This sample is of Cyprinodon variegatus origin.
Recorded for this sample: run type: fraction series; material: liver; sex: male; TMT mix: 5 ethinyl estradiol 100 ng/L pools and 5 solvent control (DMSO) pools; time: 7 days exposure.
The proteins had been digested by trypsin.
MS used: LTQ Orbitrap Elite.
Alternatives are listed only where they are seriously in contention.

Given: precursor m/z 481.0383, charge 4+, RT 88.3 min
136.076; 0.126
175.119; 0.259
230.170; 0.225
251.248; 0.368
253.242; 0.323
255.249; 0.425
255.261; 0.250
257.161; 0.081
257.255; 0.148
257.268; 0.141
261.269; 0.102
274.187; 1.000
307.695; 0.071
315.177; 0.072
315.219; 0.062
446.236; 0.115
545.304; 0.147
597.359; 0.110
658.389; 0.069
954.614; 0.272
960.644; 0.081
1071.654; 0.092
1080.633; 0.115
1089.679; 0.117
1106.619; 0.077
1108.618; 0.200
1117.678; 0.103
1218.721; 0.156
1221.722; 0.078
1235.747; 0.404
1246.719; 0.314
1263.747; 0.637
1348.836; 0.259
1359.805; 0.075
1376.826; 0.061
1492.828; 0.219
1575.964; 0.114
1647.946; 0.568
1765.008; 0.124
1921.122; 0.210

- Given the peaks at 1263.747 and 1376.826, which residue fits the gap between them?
  The gap is 113.079, which matches leucine or isoleucine (L/I), residue mass 113.084.

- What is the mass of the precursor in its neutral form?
  Evaluating 4 × (m/z − 1.00728) gives 1920.124 Da.

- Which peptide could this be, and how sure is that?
  #1 (tmt)-LRDK(tmt)YEIVGDVR, high, 99%

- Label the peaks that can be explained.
  immonium Y (136.08), y1 (175.12), cleaved tag (230.17), y2-NH3 (257.16), y2 (274.19), b3++ (307.70), y4 (446.24), y5 (545.30), b3-NH3 (597.36), y6 (658.39), b4-NH3 (954.61), b5-NH3 (1117.68), a6 (1235.75), b6-NH3 (1246.72), b6 (1263.75), a7 (1348.84), b7-NH3 (1359.81), b7 (1376.83), b10 (1647.95), p (1921.12)